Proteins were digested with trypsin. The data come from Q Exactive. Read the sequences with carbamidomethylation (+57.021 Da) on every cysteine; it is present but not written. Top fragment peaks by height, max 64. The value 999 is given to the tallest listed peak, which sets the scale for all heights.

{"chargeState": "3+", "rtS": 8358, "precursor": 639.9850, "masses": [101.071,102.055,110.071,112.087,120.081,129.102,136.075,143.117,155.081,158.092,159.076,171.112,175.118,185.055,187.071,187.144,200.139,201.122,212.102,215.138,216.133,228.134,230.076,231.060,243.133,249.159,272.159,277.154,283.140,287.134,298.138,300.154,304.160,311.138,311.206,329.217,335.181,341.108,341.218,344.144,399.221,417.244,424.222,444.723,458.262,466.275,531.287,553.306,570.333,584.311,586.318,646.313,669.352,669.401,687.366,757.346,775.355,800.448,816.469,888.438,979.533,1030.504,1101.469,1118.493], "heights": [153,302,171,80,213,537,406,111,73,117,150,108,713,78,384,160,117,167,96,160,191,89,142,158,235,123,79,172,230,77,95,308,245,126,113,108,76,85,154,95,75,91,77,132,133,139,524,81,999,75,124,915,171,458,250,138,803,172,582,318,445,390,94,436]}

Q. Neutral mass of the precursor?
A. From (m/z − 1.00728) × 3 we get 1916.933 Da.

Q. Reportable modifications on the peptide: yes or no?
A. Yes (deamidation on N8).

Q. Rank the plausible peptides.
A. SKLEQTLN(deam)DLEDNLER (confidence 0.95)

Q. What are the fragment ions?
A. 175.118 [y1 +R], 304.160 [y2 +E], 417.244 [y3 +L], 531.287 [y4 +N], 646.313 [y5 +D], 775.355 [y6 +E], 888.438 [y7 +L], 444.723 [y7++], 1118.493 [y9 +N(deam)D], 216.133 [b2 +SK], 329.217 [b3 +L], 458.262 [b4 +E], 586.318 [b5 +Q], 687.366 [b6 +T], 800.448 [b7 +L], 1030.504 [b9 +N(deam)D], 158.092 [y1-NH3], 287.134 [y2-NH3], 757.346 [y6-H2O], 1101.469 [y9-NH3], 311.206 [b3-H2O], 669.352 [b6-H2O], 335.181 [b6-H2O++], 187.144 [int(TL-CO)], 200.139 [int(NL-CO)], 215.138 [int(TL)], 228.134 [int(NL)], 230.076 [int(DN)], 231.060 [int(N(deam)D)], 243.133 [int(LE)], 344.144 [int(LN(deam)D)], 101.071 [imm Q], 102.055 [imm E], 112.087 [imm R-NH3]

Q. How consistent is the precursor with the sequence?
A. Theory gives m/z 639.9848; the error is then +0.2 ppm.

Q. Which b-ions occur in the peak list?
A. b2, b3, b4, b5, b6, b7 and b9.

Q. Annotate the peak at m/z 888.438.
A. The signal at m/z 888.438 is annotated y7: the last 7 residues (LEDNLER), charge 1+.

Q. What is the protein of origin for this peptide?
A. Bm3307 (bma-unc-54.1, A0A0H5S2M8), residues 1018 to 1033 (shared; other genes: 1).